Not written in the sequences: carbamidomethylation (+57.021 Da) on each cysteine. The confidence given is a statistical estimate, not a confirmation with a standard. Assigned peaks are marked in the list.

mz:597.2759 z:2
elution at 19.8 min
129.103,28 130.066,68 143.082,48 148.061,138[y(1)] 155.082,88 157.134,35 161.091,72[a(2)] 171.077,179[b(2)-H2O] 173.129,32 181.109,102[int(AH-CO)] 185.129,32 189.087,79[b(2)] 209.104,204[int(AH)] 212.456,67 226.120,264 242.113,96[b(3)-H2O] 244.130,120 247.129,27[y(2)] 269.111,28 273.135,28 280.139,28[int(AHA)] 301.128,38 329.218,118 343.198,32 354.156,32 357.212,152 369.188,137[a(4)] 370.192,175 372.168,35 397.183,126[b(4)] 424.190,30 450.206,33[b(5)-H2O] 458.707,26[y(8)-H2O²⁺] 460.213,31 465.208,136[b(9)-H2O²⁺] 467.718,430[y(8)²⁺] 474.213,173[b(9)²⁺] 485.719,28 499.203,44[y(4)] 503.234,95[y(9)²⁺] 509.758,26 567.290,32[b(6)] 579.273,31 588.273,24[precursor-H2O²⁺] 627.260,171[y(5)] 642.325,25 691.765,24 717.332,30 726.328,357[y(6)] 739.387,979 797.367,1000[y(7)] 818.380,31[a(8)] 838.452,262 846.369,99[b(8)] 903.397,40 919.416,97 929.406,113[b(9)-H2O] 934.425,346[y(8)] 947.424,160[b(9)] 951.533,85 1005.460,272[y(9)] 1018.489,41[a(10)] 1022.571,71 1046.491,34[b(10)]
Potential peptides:
- STAHAVQETVE and a sodium ion in place of a proton (+21.982 Da), position not fixed by the fragments [0.90]
Protein: Entericidin EcnAB (BruAb1_1317, Q57CI2)

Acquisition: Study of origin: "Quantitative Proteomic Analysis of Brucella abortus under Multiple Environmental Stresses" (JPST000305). The sample material stems from Brucella abortus. Experimental condition: strain: 104-M; material: cells. Enzyme used for proteolysis: trypsin. Instrument used: Q Exactive.